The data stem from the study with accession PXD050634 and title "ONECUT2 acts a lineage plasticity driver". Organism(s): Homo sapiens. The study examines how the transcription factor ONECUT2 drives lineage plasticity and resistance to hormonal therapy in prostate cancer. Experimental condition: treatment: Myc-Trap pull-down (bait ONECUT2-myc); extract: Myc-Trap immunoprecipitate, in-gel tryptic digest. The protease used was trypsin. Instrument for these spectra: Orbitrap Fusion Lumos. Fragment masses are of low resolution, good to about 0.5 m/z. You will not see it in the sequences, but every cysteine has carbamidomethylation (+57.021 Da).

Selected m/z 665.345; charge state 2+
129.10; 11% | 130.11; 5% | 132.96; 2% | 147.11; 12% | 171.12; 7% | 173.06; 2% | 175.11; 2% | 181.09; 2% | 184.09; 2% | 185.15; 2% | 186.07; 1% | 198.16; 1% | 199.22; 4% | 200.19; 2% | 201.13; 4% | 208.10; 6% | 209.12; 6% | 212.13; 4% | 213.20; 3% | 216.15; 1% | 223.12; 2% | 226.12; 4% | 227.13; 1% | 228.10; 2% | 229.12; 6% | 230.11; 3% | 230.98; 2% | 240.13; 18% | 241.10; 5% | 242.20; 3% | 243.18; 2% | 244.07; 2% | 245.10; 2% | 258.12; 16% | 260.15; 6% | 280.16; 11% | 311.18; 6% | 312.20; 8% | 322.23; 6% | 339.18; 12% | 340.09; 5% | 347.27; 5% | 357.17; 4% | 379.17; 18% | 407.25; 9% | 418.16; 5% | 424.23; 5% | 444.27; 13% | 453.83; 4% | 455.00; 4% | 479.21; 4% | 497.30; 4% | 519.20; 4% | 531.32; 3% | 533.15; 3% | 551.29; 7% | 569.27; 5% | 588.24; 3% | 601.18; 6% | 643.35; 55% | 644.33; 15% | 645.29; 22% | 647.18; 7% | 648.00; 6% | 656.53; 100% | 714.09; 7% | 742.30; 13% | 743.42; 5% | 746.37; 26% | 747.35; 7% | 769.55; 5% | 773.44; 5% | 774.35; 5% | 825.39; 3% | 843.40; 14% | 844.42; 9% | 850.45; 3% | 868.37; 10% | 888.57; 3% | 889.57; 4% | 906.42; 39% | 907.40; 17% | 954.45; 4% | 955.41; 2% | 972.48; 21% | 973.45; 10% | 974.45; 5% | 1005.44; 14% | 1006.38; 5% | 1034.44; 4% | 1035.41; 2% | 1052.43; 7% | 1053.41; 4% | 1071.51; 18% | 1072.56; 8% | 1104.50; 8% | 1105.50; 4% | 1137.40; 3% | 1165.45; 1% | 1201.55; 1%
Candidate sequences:
1. QPVVCTGGSPSIK (confidence 99%)
Modifications: only the fixed ones | Monoisotopic mass: 1328.6758 Da | Matched intensity: 45% | Protein match: Mismatch repair endonuclease PMS2 (PMS2, P54278) | Measured neutral mass: 1328.675 Da | Order taken from the database: Q1-P2
Labelled peaks: y1-H2O+ at 129.10, y1+ at 147.11, b2-H2O+ at 208.10, b2-NH3+ at 209.12, b2+ at 226.12, y2+ at 260.15, y3+ at 347.27, b4-NH3+ at 407.25, b4+ at 424.23, y4+ at 444.27, y5+ at 531.32, y6+ at 588.24, y7+ at 645.29, precursor-H2O++ at 656.53, b7+ at 742.30, b7+ M+1 at 743.42, y8+ at 746.37, y8+ M+1 at 747.35, b9-H2O+ at 868.37, y9+ at 906.42, y9+ M+1 at 907.40, y10+ at 1005.44, y10+ M+1 at 1006.38, b11-H2O+ at 1052.43, y11+ at 1104.50, y11+ M+1 at 1105.50